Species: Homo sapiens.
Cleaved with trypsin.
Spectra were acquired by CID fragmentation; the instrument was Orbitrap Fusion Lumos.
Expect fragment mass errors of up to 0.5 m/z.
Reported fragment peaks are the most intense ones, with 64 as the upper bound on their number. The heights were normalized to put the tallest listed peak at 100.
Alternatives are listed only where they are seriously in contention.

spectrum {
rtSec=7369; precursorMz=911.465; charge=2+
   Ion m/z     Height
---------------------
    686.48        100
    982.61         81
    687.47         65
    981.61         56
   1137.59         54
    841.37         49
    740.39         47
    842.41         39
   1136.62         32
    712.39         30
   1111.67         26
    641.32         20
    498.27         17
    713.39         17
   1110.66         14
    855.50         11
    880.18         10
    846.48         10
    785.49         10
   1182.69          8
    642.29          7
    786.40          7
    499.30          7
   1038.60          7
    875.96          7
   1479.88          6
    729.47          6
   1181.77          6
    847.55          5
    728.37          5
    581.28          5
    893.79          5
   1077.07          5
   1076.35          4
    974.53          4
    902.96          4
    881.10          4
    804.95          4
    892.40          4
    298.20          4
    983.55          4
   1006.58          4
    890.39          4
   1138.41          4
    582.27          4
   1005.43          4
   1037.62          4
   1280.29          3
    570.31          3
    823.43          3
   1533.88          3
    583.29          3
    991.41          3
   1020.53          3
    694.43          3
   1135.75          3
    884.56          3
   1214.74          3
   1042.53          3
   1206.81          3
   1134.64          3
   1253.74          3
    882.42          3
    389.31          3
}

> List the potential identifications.
(ac)-ATEPEAAEPVVPSLVDR
Estimated confidence: 0.99

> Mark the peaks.
686.48: y6, 981.61: y9, 841.37: b8, 740.39: y14^2, 1136.62: b11, 712.39: b7, 641.32: b6, 713.39: b7 isotope, 1110.66: y10, 785.49: y7, 642.29: b6 isotope, 1181.77: y11, 1037.62: b10, 570.31: b5, 823.43: b8-H2O, 1020.53: b10-NH3, 694.43: b7-H2O, 884.56: y8, 389.31: y3

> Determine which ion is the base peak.
m/z 686.48 represents y6, namely the last 6 residues (PSLVDR), charge 1+.

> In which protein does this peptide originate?
Protein Abitram (ABITRAM, Q9NX38), residues 2 to 18.

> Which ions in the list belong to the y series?
y3, y6, y7, y8, y9, y10, y11 and y14.